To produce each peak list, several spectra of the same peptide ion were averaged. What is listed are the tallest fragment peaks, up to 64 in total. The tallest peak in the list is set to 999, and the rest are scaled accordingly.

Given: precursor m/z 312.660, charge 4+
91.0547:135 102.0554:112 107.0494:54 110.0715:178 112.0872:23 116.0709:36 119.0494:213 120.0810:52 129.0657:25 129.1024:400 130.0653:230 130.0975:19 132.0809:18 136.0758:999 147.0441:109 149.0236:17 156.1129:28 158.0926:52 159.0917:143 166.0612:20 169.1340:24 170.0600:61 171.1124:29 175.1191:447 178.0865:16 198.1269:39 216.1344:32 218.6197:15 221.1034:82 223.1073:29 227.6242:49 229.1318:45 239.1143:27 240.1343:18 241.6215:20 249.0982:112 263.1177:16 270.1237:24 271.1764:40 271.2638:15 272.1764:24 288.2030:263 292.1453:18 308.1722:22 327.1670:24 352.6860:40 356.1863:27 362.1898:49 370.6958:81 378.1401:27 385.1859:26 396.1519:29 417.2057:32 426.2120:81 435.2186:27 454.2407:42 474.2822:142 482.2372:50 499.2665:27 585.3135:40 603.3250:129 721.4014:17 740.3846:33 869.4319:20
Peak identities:
175.1191: y(1) +R
288.2030: y(2) +L
474.2822: y(3) +W
603.3250: y(4) +E
740.3846: y(5) +H
370.6958: y(5)++
869.4319: y(6) +E
435.2186: y(6)++
499.2665: y(7)++ +K
362.1898: y(8)+++ +S
158.0926: y(1)-NH3
271.1764: y(2)-NH3
229.1318: y(3)-NH3++
585.3135: y(4)-H2O
426.2120: y(6)-H2O++
223.1073: a(2)
198.1269: int(SK-H2O)
216.1344: int(SK)
378.1401: int(EHE-H2O)
396.1519: int(EHE)
482.2372: int(SKEH)
102.0554: immonium E
110.0715: immonium H
112.0872: immonium R-NH3
136.0758: immonium Y
159.0917: immonium W
Peptide: YSKEHEWLR [firm]
Formula: C57H82N16O16
Calculated mass: 1246.6095 Da
Intensity explained: 59%
Organism: Escherichia coli

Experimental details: Taxonomy: Escherichia coli. Ions fragmented via HCD.